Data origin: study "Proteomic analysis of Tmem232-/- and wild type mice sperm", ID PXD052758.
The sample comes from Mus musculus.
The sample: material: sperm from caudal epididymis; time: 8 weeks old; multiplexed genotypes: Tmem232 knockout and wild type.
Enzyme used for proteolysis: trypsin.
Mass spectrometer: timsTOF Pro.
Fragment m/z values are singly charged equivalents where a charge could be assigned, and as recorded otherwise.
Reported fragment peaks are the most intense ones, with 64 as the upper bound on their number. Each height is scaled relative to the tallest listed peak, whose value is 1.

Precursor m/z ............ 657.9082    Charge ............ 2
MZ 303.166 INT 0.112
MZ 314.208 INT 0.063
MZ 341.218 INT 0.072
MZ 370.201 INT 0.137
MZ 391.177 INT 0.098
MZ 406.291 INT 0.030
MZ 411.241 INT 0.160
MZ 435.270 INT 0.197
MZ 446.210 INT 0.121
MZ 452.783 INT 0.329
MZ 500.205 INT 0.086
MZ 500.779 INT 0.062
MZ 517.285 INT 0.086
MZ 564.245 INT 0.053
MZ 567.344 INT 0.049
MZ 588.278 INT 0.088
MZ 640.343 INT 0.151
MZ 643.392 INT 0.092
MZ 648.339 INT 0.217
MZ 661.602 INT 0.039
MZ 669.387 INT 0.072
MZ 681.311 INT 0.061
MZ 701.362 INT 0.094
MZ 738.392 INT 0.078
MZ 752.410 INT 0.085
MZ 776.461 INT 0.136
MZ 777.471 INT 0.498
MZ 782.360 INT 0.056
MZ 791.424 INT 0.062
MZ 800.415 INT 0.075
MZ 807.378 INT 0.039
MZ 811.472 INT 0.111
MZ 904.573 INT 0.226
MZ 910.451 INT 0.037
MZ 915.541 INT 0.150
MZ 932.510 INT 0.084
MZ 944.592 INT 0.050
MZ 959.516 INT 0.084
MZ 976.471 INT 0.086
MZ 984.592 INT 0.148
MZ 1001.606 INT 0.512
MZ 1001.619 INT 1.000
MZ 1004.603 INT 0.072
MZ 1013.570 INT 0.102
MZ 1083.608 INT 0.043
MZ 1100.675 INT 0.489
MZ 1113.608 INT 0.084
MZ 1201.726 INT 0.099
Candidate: ITVPKDLLIFR
Confidence: 0.99
Modified residues: none | Theoretical neutral mass: 1313.8071 Da | Stretches of unproven order: D6-L8, I9-R11
What each peak is:
  314.208 b3+
  435.270 y3+
  452.783 y7++
  567.344 PKDLL internal
  776.461 y6+
  904.573 y7+
  984.592 y8-NH3+
  1001.619 y8+
  1100.675 y9+
  1201.726 y10+